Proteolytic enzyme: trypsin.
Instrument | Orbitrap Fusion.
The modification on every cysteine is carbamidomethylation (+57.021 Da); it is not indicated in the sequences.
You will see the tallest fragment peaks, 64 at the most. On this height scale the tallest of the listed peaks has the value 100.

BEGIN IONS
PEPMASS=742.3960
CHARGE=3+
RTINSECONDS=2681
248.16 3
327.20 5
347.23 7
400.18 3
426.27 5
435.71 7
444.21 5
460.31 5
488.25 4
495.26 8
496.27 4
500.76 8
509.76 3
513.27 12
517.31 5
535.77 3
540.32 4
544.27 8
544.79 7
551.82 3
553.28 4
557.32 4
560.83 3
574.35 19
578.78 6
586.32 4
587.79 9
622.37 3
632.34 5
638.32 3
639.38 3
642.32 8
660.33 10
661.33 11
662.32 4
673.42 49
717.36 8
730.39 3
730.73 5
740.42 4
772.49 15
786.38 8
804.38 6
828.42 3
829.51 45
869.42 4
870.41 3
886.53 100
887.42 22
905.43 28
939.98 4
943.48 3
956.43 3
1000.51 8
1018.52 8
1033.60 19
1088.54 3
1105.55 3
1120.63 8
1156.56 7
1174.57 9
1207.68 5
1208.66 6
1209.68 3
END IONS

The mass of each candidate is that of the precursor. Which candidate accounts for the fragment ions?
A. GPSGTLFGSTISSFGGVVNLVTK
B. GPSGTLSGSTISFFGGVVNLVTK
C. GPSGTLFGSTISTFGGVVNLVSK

A
In terms of matched b and y ions, the counts are 20 for A, 12 for B and 11 for C.

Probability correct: 0.99
Peak annotations:
mz,ion
248.16,y2
347.23,y3
460.31,y4
574.35,y5
673.42,y6
772.49,y7
829.51,y8
886.53,y9
1033.60,y10
517.31,y10(2+)
1120.63,y11
1207.68,y12
400.18,b5
513.27,b6
660.33,b7
717.36,b8
804.38,b9
905.43,b10
1018.52,b11
1105.55,b12
557.32,y5-NH3
551.82,y11-H2O(2+)
495.26,b6-H2O
642.32,b7-H2O
786.38,b9-H2O
887.42,b10-H2O
1000.51,b11-H2O
1174.57,b13-H2O
632.34,a7
327.20,internal VNL
426.27,internal VVNL